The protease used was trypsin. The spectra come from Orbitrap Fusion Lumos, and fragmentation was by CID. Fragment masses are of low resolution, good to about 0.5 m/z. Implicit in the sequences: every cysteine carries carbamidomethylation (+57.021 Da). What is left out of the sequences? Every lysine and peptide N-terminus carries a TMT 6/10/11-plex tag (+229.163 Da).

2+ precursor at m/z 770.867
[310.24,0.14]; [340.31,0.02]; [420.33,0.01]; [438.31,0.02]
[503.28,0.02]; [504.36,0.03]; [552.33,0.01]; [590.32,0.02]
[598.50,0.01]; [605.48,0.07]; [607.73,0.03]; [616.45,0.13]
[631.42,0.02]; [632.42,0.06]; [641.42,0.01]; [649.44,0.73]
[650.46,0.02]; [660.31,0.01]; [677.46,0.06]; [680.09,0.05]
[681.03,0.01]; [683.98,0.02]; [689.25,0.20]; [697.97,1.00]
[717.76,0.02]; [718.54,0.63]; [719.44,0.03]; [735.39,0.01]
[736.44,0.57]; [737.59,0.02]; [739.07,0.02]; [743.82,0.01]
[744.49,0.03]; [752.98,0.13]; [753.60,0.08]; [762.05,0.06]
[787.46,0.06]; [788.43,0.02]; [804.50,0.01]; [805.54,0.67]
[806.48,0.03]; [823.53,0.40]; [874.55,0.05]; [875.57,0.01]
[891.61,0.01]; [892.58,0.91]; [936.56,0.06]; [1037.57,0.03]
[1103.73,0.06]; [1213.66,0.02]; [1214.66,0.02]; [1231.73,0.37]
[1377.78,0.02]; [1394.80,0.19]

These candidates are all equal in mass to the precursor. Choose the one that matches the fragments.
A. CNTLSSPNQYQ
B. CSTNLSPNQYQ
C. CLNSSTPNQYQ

A

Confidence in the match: 99%
Marked peaks:
892.58: b6
649.44: y5
805.54: b5
718.54: b4
736.44: y6
823.53: y7
1231.73: b9
1394.80: b10
310.24: y2
605.48: b3
787.46: b5-H2O
632.42: y5-NH3
1103.73: b8
762.05: precursor-H2O++
936.56: y8
874.55: b6-H2O
504.36: b2
1037.57: y9
438.31: y3
737.59: y6 isotope
650.46: y5 isotope
1377.78: b10-NH3
420.33: y3-H2O
552.33: y4